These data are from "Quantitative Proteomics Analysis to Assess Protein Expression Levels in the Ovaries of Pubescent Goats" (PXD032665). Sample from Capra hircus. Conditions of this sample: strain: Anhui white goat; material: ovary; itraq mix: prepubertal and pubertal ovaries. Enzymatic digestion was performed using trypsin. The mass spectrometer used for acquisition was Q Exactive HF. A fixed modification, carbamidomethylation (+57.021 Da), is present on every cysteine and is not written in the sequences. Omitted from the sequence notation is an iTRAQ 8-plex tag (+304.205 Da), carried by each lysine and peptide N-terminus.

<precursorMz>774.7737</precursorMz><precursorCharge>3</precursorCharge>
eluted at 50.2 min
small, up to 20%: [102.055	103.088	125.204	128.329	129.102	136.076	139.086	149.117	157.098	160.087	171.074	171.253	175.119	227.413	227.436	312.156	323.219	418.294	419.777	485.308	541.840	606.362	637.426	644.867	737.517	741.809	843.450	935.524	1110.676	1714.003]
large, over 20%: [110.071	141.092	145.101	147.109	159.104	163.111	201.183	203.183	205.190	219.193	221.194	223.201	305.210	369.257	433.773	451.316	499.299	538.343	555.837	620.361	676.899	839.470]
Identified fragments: y1 451.316; y2 538.343; y3 637.426; y5 839.470; b1 737.517; b1(2+) 369.257; b2(2+) 433.773; b3(2+) 499.299; b4 1110.676; b4(2+) 555.837; b5(2+) 620.361; b6(2+) 676.899; b9(2+) 843.450; imm E 102.055; tag ion 305.210
First choice: KEMLELMSDVSK 99%
Modifications: only the fixed ones
Formula: C80[13C]21H176N23[15N]3O30S2
Explained intensity: 35%
Backbone bonds with an ion: 10 of 11
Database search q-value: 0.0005
Organism: Capra hircus
Measured neutral mass: 2321.299 Da